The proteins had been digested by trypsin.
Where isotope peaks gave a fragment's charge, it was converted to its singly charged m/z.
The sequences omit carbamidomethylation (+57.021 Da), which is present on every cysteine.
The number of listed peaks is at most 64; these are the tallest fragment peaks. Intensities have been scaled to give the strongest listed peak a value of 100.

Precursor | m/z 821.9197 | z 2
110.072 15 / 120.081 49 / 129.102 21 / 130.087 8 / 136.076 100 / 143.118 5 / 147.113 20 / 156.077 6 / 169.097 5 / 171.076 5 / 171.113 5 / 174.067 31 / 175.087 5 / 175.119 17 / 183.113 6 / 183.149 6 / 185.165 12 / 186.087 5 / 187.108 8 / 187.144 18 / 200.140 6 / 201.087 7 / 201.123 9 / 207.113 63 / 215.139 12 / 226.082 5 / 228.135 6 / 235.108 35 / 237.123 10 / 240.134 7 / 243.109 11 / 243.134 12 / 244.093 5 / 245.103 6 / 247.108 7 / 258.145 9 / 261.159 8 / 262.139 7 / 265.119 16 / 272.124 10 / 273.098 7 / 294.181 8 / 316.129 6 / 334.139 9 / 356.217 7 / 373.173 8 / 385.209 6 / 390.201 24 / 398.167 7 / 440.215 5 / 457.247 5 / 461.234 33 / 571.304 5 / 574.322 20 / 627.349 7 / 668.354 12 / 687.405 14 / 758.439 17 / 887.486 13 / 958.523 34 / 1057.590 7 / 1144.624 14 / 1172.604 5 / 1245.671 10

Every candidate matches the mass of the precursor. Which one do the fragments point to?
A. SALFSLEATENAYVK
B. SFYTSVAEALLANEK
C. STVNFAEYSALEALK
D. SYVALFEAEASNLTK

B - SFYTSVAEALLANEK.

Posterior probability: 99%
Fragment assignments: y1 (147.113), y3 (390.201), y4 (461.234), y5 (574.322), y6 (687.405), y7 (758.439), y8 (887.486), y9 (958.523), y10 (1057.590), y11 (1144.624), y12 (1245.671), b2 (235.108), b3 (398.167), y1-H2O (129.102), y1-NH3 (130.087), y2-H2O (258.145), y3-NH3 (373.173), a2 (207.113), VA-CO internal (143.118), SV-H2O internal (169.097), VA internal (171.113), AN internal (186.087), SV internal (187.108), AE internal (201.087), NE-H2O internal (226.082), YT-CO internal (237.123), NE internal (244.093), YT-H2O internal (247.108), YT internal (265.119), AEA internal (272.124), AEAL internal (385.209), imm(F) (120.081), imm(Y) (136.076)